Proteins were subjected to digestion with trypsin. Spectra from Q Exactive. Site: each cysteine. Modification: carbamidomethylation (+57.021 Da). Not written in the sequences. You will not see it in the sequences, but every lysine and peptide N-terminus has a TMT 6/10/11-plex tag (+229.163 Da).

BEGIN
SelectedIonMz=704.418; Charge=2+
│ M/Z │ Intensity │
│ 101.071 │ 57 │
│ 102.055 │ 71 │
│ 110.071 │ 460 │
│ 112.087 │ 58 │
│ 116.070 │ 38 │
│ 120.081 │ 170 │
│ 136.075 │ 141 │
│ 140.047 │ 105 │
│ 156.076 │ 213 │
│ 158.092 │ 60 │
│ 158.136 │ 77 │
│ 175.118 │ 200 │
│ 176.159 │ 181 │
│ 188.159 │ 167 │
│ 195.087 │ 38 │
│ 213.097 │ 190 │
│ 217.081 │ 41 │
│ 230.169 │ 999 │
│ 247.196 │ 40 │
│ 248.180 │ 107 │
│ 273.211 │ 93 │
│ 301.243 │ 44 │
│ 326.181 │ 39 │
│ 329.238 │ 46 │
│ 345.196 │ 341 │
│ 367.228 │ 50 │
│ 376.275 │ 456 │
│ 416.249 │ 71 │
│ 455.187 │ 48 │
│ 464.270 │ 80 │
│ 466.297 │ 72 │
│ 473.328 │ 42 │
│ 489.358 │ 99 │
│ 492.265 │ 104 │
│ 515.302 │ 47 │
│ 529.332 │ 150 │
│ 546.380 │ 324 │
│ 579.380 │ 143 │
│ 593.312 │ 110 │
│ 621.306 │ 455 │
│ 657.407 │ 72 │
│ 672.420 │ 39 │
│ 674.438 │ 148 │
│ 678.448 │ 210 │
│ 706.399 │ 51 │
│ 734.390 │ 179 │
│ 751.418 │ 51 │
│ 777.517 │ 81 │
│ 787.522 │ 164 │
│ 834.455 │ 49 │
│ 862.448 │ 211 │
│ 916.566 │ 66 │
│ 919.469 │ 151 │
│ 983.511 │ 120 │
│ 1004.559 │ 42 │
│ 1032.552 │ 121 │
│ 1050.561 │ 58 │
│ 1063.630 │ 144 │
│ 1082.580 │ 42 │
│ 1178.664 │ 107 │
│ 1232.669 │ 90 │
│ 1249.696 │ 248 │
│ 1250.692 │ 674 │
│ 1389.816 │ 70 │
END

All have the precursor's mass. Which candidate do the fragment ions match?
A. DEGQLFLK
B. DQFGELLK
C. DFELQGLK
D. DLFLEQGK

C; DFELQGLK. Compare the matched b and y ions: 6 for A, 6 for B, 14 for C and 4 for D.

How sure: firm
What each peak is: 376.275 [y1] | 489.358 [y2] | 546.380 [y3] | 674.438 [y4] | 787.522 [y5] | 916.566 [y6] | 1063.630 [y7] | 345.196 [b1] | 492.265 [b2] | 621.306 [b3] | 734.390 [b4] | 862.448 [b5] | 919.469 [b6] | 1032.552 [b7] | 657.407 [y4-NH3] | 464.270 [a2] | 593.312 [a3] | 706.399 [a4] | 834.455 [a5] | 1004.559 [a7] | 101.071 [Imm-Q] | 102.055 [Imm-E] | 120.081 [Imm-F] | 230.169 [tag ion]